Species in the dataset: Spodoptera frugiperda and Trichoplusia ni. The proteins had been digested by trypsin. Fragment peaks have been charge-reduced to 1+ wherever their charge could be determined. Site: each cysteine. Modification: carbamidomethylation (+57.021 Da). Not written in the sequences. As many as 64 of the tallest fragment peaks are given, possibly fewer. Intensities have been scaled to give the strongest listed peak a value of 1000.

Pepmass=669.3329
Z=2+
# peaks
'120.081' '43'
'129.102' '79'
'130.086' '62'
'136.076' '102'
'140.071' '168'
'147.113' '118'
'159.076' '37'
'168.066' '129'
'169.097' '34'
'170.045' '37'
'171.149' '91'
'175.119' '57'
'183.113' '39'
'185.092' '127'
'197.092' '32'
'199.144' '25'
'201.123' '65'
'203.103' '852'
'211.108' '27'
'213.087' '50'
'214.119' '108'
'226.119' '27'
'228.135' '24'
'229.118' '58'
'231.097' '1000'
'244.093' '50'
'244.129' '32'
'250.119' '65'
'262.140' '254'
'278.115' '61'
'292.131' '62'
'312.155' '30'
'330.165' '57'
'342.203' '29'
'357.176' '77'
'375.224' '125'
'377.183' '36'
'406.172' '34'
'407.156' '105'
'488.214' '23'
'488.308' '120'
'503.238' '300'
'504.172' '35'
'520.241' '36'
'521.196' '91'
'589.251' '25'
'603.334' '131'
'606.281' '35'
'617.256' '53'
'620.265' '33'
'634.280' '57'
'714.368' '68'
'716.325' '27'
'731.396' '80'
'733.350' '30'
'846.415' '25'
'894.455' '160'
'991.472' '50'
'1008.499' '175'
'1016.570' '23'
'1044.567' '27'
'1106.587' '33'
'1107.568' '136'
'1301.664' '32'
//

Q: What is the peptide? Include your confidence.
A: TEVNYQDLIDK, probability 99%

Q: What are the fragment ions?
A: y1 at 147.11 | y2 at 262.14 | y3 at 375.22 | y4 at 488.31 | y5 at 603.33 | y6 at 731.40 | y7 at 894.46 | y8 at 1008.50 | y9 at 1107.57 | b2 at 231.10 | b3 at 330.17 | y1-H2O at 129.10 | y1-NH3 at 130.09 | y2-H2O at 244.13 | y6-NH3 at 714.37 | y8-NH3 at 991.47 | b2-H2O at 213.09 | b3-H2O at 312.16 | a2 at 203.10 | internal-EV-CO at 201.12 | internal-EV-H2O at 211.11 | internal-VN at 214.12 | internal-EV at 229.12 | internal-QD at 244.09 | internal-NY-CO at 250.12 | internal-NY at 278.12 | internal-YQ at 292.13 | internal-DLI at 342.20 | internal-QDL at 357.18 | internal-VNY at 377.18 | internal-NYQ at 406.17 | internal-YQD at 407.16 | internal-YQDL at 520.24 | internal-NYQD at 521.20 | imm Y at 136.08